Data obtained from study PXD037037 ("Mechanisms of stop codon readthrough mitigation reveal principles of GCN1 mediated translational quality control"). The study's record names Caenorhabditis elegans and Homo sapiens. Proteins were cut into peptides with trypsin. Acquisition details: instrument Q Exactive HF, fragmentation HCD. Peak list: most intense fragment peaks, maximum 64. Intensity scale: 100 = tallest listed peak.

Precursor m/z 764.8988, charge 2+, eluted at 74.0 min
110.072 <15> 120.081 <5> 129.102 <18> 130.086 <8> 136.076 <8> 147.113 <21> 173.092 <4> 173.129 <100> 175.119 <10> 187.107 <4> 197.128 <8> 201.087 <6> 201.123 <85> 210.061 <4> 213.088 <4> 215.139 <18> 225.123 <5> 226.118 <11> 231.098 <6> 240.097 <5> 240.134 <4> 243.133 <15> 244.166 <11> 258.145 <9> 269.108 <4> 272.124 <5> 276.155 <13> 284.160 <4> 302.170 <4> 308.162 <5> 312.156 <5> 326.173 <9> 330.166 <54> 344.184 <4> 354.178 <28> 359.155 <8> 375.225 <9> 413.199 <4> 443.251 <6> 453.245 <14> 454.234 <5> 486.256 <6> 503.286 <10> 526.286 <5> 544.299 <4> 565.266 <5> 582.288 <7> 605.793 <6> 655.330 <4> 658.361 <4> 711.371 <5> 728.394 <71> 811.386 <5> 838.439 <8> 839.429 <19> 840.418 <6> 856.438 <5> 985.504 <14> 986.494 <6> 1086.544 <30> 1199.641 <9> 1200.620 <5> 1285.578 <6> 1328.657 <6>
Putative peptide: SLELTEQPQQVEK
Est. probability: 0.99
Also possible: n/a
Calculated mass: 1527.7781 Da | Mass error: +3.3 ppm | Cleavages seen: 9 of 12 | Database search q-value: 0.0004 | Protein: Nucleolar protein 16 (CELE_F49E2.5, A0A4V0IKJ7) | Protein's organism: Caenorhabditis elegans | Measured neutral mass: 1527.783 Da | Cleavage: one end was not made by the enzyme | Order taken from the database: S1-L2, E6-Q7, P8-Q9
Fragment ions: y1-H2O (129.102), y1-NH3 (130.086), y1 (147.113), a2 (173.129), internal LT-H2O (197.128), b2 (201.123), internal TE-H2O (213.088), internal LT (215.139), internal LE-H2O (225.123), internal QP (226.118), internal TE (231.098), internal LE (243.133), y2-H2O (258.145), y2 (276.155), a3 (302.170), b3-H2O (312.156), internal ELT-H2O (326.173), b3 (330.166), internal ELT (344.184), internal QPQ (354.178), internal TEQ (359.155), y3 (375.225), b4 (443.251), internal PQQV (453.245), y4-NH3 (486.256), y4 (503.286), b5-H2O (526.286), b5 (544.299), internal PQQVE (582.288), b6-H2O (655.330), y6-NH3 (711.371), y6 (728.394), y7-H2O (838.439), y7-NH3 (839.429), y8 (985.504), y9 (1086.544), y10 (1199.641), y11 (1328.657)